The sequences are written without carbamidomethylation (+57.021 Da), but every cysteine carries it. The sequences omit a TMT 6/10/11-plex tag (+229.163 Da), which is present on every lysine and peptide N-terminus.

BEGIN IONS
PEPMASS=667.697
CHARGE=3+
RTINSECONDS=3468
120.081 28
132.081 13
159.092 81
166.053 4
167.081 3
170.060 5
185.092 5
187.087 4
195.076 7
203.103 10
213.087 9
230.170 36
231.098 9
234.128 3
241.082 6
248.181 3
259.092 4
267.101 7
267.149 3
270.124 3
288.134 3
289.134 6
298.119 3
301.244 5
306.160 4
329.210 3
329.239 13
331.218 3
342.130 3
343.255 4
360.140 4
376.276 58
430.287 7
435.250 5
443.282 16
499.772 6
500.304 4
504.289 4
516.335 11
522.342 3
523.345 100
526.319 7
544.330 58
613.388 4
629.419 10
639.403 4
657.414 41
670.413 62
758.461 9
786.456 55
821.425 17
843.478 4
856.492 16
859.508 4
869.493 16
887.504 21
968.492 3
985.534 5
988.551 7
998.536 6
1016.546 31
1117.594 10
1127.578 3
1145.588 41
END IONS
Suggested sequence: VNTLETEEWFFK, 99%
Modifications: only the fixed ones
Elemental formula: C89[13C]8H143N17[15N]2O26
Calculated mass: 2000.0661 Da
Explained intensity: 85%
Bond coverage: 11 of 11
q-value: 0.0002
Source protein: Tyrosine-protein kinase Lyn (Lyn, Q07014)
Observed mass: 2000.069 Da
Residues whose order the peaks leave open: none
Peak annotations: imm. F (120.081), imm. W (159.092), internal-ET-CO (203.103), internal-ET-H2O (213.087), intact tag (230.170), internal-ET (231.098), internal-EE-H2O (241.082), internal-EE (259.092), a_1 (301.244), b_1 (329.239), internal-ETE-H2O (342.130), internal-ETE (360.140), y_1 (376.276), b_2 (443.282), a_3 (516.335), y_2 (523.345), b_3-H2O (526.319), b_3 (544.330), a_4 (629.419), b_4-H2O (639.403), b_4 (657.414), y_3 (670.413), a_5 (758.461), b_5 (786.456), y_4 (856.492), a_6 (859.508), b_6-H2O (869.493), b_6 (887.504), y_5 (985.534), a_7 (988.551), b_7-H2O (998.536), b_7 (1016.546), a_8 (1117.594), b_8-H2O (1127.578), b_8 (1145.588)

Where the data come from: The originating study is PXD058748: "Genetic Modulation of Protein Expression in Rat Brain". The sample was taken from Rattus norvegicus. Sample conditions: material: whole brain. Enzyme: trypsin. Tandem mass spectra were obtained on Orbitrap Fusion by means of HCD fragmentation.